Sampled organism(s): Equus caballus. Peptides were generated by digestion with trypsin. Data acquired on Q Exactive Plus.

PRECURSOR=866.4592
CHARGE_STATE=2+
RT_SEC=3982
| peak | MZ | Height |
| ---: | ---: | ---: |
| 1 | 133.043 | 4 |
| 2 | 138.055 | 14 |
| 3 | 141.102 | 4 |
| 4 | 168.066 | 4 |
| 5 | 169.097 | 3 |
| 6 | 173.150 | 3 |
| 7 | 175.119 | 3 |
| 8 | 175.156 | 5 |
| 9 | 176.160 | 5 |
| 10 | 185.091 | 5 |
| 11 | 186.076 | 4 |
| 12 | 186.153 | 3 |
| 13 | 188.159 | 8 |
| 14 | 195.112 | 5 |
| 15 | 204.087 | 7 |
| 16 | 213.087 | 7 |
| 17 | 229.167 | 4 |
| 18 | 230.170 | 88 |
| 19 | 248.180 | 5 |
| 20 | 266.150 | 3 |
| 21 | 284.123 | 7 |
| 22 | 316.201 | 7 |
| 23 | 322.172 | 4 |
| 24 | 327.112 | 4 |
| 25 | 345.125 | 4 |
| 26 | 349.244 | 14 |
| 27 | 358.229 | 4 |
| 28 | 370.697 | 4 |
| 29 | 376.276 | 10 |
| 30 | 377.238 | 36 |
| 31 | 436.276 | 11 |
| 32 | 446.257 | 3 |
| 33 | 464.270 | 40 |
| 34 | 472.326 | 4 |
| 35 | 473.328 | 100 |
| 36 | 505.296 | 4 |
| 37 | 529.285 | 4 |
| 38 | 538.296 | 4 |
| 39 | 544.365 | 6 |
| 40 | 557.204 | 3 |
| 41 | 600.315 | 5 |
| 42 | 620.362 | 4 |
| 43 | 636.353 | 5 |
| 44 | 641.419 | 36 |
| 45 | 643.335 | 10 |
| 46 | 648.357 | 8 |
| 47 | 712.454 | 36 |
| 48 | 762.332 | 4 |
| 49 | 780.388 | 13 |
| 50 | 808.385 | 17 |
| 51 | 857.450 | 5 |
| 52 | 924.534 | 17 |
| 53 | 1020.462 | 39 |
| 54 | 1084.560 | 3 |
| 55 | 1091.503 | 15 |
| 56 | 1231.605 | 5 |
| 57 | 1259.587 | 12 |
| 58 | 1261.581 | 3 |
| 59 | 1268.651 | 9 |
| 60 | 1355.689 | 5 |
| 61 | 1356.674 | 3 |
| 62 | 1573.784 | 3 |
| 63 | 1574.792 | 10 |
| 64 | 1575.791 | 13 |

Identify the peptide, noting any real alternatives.
[TMT6plex]-FSPSC[Carbamidomethyl]PDAPAPK[TMT6plex] - 0.99

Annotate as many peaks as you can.
y1 at 376.276, y2 at 473.328, y3 at 544.365, y4 at 641.419, y5 at 712.454, y7 at 924.534, y8 at 1084.560, y10 at 1268.651, y11 at 1355.689, b1 at 377.238, b2 at 464.270, b4 at 648.357, b5 at 808.385, b7 at 1020.462, b8 at 1091.503, b10 at 1259.587, b2-H2O at 446.257, a1 at 349.244, a2 at 436.276, a4 at 620.362, a5 at 780.388, a10 at 1231.605, p-H2O++ at 857.450, internal-AP-CO at 141.102, internal-AP at 169.097, internal-SP at 185.091, internal-PD at 213.087, internal-PAP at 266.150, internal-PDA at 284.123, internal-PSC[Carbamidomethyl]-H2O at 327.112, internal-PSC[Carbamidomethyl] at 345.125, internal-PSC[Carbamidomethyl]PD at 557.204, imm C(cam) at 133.043, tag ion at 230.170

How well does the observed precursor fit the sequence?
-1.7 ppm, based on a calculated m/z of 866.4606.